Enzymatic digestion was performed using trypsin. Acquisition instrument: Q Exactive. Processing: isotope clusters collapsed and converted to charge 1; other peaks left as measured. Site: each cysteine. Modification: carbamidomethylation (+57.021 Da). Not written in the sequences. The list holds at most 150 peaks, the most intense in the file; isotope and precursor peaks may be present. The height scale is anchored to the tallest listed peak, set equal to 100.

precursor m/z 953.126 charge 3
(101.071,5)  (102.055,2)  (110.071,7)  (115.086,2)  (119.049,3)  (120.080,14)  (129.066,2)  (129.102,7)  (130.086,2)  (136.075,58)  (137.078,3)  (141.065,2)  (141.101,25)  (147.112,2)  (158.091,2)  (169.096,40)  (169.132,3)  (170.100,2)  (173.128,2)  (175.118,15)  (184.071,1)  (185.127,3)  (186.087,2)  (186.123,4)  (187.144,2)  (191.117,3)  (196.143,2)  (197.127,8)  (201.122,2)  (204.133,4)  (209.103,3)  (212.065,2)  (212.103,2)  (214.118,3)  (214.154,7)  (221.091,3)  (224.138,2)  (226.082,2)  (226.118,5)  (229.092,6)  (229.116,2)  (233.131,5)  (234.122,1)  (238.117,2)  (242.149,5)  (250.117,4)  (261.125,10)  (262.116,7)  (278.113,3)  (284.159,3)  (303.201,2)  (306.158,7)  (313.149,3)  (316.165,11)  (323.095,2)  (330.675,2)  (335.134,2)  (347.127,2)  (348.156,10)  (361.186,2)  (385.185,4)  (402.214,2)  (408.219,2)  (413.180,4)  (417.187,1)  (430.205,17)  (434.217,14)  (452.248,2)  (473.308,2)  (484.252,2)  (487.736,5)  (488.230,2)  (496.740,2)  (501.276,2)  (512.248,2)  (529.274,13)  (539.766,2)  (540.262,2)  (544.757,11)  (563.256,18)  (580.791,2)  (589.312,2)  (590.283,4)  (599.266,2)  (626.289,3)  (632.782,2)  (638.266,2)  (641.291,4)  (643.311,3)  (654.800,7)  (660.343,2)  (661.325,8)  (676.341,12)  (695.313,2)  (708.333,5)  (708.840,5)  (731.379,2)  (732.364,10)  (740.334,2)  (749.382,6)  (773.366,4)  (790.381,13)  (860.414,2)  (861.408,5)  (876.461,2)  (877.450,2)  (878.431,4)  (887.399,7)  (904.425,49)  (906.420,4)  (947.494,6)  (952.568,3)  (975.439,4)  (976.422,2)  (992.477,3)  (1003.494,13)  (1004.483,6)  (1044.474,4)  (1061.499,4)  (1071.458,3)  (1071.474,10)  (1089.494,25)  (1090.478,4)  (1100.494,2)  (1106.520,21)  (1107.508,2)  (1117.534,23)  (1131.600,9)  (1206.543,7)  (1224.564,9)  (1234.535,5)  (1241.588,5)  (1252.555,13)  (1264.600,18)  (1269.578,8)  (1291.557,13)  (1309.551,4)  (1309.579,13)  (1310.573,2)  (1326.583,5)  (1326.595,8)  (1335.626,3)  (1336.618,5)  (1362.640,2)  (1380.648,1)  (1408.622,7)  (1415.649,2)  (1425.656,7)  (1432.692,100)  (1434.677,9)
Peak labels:
m/z 175.118: y1
m/z 306.158: y2
m/z 434.217: y3
m/z 563.256: y4
m/z 676.341: y5
m/z 790.381: y6
m/z 904.425: y7
m/z 1003.494: y8
m/z 1117.534: y9
m/z 1264.600: y10
m/z 1335.626: y11
m/z 1432.692: y12
m/z 242.149: b2
m/z 749.382: b7
m/z 878.431: b8
m/z 992.477: b9
m/z 496.740: b9^2+
m/z 1106.520: b10
m/z 1269.578: b11
m/z 1326.595: b12
m/z 1425.656: b13
m/z 158.091: y1-NH3
m/z 417.187: y3-NH3
m/z 773.366: y6-NH3
m/z 887.399: y7-NH3
m/z 1100.494: y9-NH3
m/z 1415.649: y12-NH3
m/z 708.333: y12-NH3^2+
m/z 224.138: b2-H2O
m/z 452.248: b4-H2O
m/z 589.312: b5-H2O
m/z 590.283: b5-NH3
m/z 660.343: b6-H2O
m/z 661.325: b6-NH3
m/z 330.675: b6-H2O^2+
m/z 731.379: b7-H2O
m/z 732.364: b7-NH3
m/z 860.414: b8-H2O
m/z 861.408: b8-NH3
m/z 975.439: b9-NH3
m/z 487.736: b9-H2O^2+
m/z 488.230: b9-NH3^2+
m/z 1089.494: b10-NH3
m/z 544.757: b10-H2O^2+
m/z 1252.555: b11-NH3
m/z 626.289: b11-H2O^2+
m/z 1309.579: b12-NH3
m/z 654.800: b12-H2O^2+
m/z 1408.622: b13-NH3
m/z 101.071: a1
m/z 214.154: a2
m/z 1241.588: a11
m/z 141.101: PA-CO internal
m/z 169.096: PA internal
m/z 169.132: VP-CO internal
m/z 186.123: NV-CO internal
m/z 197.127: VP internal
m/z 201.122: LD-CO internal
m/z 209.103: HA internal
m/z 214.118: NV internal
m/z 221.091: YG internal
m/z 229.092: NN internal
m/z 229.116: LD internal
m/z 234.122: FN-CO internal
m/z 250.117: NY-CO internal
m/z 262.116: FN internal
m/z 278.113: NY internal
m/z 316.165: PAF internal
m/z 335.134: NYG internal
m/z 361.186: FNV internal
m/z 430.205: PAFN internal
m/z 529.274: PAFNV internal
m/z 643.311: PAFNVN internal
m/z 102.055: Imm-E
m/z 110.071: Imm-H
m/z 120.080: Imm-F
m/z 136.075: Imm-Y
m/z 137.078: Imm-Y iso1
m/z 170.100: PA internal iso1
m/z 708.840: y12-NH3^2+ iso1
m/z 1310.573: b12-NH3 iso1
m/z 1336.618: y11 iso1
Likeliest peptide: QLLDHAAENNYGVPAFNVNNLEQMR, 99%
Molecular formula: C123H189N37O40S; Calculated monoisotopic mass: 2856.3613 Da; Intensity explained: 76%; Cleavages seen: 19 of 24; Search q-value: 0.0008; Measured neutral mass: 2856.356 Da